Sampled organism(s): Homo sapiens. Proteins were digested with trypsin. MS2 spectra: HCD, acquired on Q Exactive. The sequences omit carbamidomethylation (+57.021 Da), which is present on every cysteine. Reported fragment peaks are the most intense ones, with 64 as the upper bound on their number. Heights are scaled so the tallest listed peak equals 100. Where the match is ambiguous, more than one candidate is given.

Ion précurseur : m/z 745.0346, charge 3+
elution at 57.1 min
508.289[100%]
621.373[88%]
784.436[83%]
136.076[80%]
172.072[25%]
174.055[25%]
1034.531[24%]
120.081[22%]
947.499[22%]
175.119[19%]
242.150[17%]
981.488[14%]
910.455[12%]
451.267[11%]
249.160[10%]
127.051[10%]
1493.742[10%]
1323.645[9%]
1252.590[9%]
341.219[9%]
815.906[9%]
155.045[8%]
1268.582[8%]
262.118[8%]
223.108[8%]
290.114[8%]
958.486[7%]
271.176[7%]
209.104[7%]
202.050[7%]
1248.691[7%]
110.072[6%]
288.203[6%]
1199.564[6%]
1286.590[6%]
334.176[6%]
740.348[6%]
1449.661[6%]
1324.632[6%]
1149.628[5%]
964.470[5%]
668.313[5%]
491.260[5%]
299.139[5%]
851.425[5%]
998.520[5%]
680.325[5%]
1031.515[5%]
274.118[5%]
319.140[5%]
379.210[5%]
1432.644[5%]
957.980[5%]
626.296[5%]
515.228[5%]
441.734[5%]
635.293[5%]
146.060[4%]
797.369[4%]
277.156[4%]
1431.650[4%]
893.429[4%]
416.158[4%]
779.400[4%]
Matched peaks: y1 +R 175.119, y2 +L 288.203, y3 +Y 451.267, y4 +G 508.289, y5 +I 621.373, y6 +Y 784.436, y7 +Y 947.499, y8 +S 1034.531, y9 +W[Dioxidation] 1252.590, y10 +A 1323.645, y12 +GL 1493.742, y13++ +H 815.906, y14++ +A 851.425, y16++ +NV 957.980, y17++ +F 1031.515, b2 +GN 172.072, b3 +F 319.140, b7 740.348, b8 +G 797.369, b9 +L 910.455, b10 +A 981.488, b11 +W[Dioxidation] 1199.564, b12 +S 1286.590, b13 +Y 1449.661, y2-NH3 271.176, y4-NH3 491.260, b2-NH3 155.045, b4-NH3 416.158, b5-NH3 515.228, b9-NH3 893.429, b10-NH3 964.470, b12-H2O 1268.582, b12-NH3++ 635.293, b13-H2O 1431.650, AH internal 209.104, GLA internal 242.150, YI-CO internal 249.160, NF internal 262.118, YI internal 277.156, AW[Dioxidation] internal 290.114, YIG internal 334.176, AHGL internal 379.210, H immonium 110.072, F immonium 120.081, Y immonium 136.076, y16++ isotope 958.486, b13-H2O isotope 1432.644
ID: GNFNVAHGLAW[Dioxidation]SYYIGYLR
ID confidence: probable, 90%
Elemental formula: C105H145N27O28 | Error: +3.0 ppm | Share of listed intensity explained: 86% | Bond coverage: 16 of 18 | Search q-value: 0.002 | Order not shown by the fragments: G1-N2, N4-V5